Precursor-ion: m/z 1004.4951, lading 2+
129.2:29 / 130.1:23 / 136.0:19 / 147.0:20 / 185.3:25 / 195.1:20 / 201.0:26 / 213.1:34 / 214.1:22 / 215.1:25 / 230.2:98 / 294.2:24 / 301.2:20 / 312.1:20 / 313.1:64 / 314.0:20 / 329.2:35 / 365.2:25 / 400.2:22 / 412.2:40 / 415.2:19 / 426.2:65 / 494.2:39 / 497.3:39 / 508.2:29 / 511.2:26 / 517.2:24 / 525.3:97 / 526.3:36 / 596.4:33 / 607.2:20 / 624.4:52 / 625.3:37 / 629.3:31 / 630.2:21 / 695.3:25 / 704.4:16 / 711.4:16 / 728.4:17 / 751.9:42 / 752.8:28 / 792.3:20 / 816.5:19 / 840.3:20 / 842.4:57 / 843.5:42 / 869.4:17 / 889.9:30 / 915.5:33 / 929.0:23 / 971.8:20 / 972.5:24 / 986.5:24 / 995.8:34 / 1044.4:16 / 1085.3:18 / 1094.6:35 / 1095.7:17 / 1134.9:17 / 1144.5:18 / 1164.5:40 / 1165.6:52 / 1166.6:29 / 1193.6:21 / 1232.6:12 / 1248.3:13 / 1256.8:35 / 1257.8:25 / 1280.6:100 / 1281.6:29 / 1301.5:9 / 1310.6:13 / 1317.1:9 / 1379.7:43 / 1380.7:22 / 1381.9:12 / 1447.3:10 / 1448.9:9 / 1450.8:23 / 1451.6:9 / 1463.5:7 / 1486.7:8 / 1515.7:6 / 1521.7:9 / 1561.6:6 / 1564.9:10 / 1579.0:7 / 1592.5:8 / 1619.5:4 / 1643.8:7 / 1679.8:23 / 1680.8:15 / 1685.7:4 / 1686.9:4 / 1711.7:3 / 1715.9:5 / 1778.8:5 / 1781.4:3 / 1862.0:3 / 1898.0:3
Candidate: TQVN[Deamidated]NAVSVDEKDIEAFK
Confidence: highly likely, 85%
Lower-ranked matches: TQVNN[Deamidated]AVSVDEKDIEAFK (less likely, 15%)
The site of the modification is ambiguous.
Mods: deamidation on N4; Elemental formula: C86H138N22O33; Calculated monoisotopic mass: 2006.9797 Da; Error: -2.0 ppm; Explained intensity: 39%; Backbone bonds with an ion: 13 of 17; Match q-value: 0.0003; Stretches of unproven order: T1-Q2, D10-D13
Labelled peaks for the leading candidate:
ion	m/z
y1-H2O+	129.2
y1+	147.0
b2-NH3+	213.1
b2+	230.2
y2+	294.2
a3+	301.2
b3-NH3+	312.1
b3+	329.2
y3+	365.2
b4-H2O+	426.2
y4+	494.2
y5+	607.2
b6+	629.3
y6-H2O+	704.4
b7-NH3+	711.4
b7+	728.4
y15++	840.3
y16++	889.9
p-H2O++	995.8
y9+	1094.6
y9+ 13C	1095.7
y10+	1193.6
y11+	1280.6
y11+ 13C	1281.6
y12+	1379.7
y12+ 13C	1380.7
y13+	1450.8
y13+ 13C	1451.6
a14+	1486.7
y14+	1564.9
b15+	1643.8
y15+	1679.8
y15+ 13C	1680.8
y16+	1778.8
b17+	1862.0

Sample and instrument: Enzyme used for proteolysis: trypsin. Instrument and fragmentation method: Orbitrap Fusion, HCD. Fragments were measured at unit resolution, so match them within 0.5 m/z.